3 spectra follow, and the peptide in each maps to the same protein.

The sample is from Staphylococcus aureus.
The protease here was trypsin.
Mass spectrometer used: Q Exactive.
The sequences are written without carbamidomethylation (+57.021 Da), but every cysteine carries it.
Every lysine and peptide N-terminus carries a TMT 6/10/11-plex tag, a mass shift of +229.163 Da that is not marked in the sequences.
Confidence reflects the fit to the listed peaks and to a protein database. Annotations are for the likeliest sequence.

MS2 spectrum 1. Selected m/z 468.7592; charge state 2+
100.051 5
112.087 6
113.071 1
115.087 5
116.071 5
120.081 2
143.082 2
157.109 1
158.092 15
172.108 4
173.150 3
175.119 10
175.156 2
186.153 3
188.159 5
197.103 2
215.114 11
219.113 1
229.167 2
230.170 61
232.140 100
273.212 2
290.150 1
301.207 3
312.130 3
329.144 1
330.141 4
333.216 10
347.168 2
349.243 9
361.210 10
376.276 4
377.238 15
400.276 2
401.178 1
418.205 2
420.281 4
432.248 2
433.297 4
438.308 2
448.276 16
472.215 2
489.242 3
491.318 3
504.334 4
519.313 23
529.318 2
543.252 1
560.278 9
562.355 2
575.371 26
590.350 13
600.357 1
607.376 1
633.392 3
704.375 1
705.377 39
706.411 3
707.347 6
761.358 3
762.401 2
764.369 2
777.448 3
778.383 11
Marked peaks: immonium R-NH3 112.087; int. AA-CO 115.087; immonium F 120.081; int. AA 143.082; y1-H2O+ 157.109; y1-NH3+ 158.092; y1+ 175.119; y2-NH3+ 215.114; cleaved tag 230.170; y2+ 232.140; int. AAAD 329.144; y3-NH3+ 330.141; y3+ 347.168; a1+ 349.243; b1+ 377.238; y4-NH3+ 401.178; y4+ 418.205; a2+ 420.281; b2+ 448.276; y5-NH3+ 472.215; y5+ 489.242; a3+ 491.318; b3+ 519.313; y6-NH3+ 543.252; y6+ 560.278; a4+ 562.355; b4+ 590.350; b5+ 705.377; b6+ 762.401
Proposed peptides:
#1 FAAADGR (99%)

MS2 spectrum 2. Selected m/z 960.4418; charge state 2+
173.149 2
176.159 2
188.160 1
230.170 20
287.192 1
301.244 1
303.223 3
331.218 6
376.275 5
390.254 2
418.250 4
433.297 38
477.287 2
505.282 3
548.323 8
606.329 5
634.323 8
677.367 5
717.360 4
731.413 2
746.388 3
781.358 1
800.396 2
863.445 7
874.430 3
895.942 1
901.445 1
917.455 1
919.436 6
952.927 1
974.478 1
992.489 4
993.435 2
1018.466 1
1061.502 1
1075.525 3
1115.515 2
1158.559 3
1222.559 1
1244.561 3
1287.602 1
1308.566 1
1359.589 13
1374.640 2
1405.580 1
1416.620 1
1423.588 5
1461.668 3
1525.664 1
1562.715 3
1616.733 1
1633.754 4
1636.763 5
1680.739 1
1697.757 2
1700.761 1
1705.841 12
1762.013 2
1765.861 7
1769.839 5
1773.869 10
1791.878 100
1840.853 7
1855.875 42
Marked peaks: cleaved tag 230.170; a1+ 303.223; b1+ 331.218; y1+ 376.275; a2+ 390.254; b2+ 418.250; y2+ 433.297; a3+ 477.287; b3+ 505.282; y3+ 548.323; a4+ 606.329; b4+ 634.323; y4+ 677.367; b5-CH4SO+ 717.360; b5+ 781.358; y5+ 863.445; y6-H2O+ 974.478; y6+ 992.489; b7-CH4SO+ 993.435; y7-CH4SO+ 1075.525; y8-CH4SO+ 1222.559; b9-CH4SO+ 1308.566; b10-CH4SO+ 1423.588; y11-CH4SO+ 1525.664
Proposed peptides:
#1 TSSEM(ox)M(ox)EWEDGK (99%)

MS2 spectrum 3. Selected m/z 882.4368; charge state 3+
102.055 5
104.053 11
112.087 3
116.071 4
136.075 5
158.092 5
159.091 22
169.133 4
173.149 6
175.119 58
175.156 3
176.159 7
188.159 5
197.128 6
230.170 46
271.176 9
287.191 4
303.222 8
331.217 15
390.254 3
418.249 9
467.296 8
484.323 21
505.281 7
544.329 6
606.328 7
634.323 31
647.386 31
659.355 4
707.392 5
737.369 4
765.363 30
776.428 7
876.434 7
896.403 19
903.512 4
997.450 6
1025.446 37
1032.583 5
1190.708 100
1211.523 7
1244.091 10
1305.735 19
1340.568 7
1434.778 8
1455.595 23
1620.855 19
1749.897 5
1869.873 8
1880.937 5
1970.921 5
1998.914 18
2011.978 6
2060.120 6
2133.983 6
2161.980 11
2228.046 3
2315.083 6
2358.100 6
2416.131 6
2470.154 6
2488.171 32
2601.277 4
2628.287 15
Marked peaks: immonium E 102.055; immonium M 104.053; immonium R-NH3 112.087; immonium Y 136.075; y1-NH3+ 158.092; immonium W 159.091; int. PV-CO 169.133; y1+ 175.119; int. PV 197.128; cleaved tag 230.170; y2-NH3+ 271.176; a1+ 303.222; b1+ 331.217; a2+ 390.254; b2+ 418.249; y4-NH3+ 467.296; y4+ 484.323; b3+ 505.281; int. GKE 544.329; a4+ 606.328; b4+ 634.323; y5+ 647.386; int. EDGK 659.355; int. GKEY 707.392; a5+ 737.369; b5+ 765.363; y6+ 776.428; parent-H2O+++ 876.434; b6+ 896.403; a7+ 997.450; b7+ 1025.446; y8+ 1190.708; b8+ 1211.523; y9+ 1305.735; b9+ 1340.568; y10+ 1434.778; b10+ 1455.595; y11+ 1620.855; y12+ 1749.897; b12+ 1869.873; y13+ 1880.937; a13+ 1970.921; b13+ 1998.914; y14+ 2011.978; a14+ 2133.983; b14+ 2161.980; y16+ 2228.046; y17+ 2315.083; b16+ 2358.100
Proposed peptides:
#1 TSSEMMEWEDGKEYPVIR (99%)

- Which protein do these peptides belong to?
  Large ribosomal subunit protein bL31B (rpmE2, P66195).

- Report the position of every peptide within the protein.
  TSSEMMEWEDGK (30-41), TSSEMMEWEDGKEYPVIR (30-47), FAAADGR (64-70).

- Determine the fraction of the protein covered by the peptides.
  covered=25; length=84 residues; coverage=30%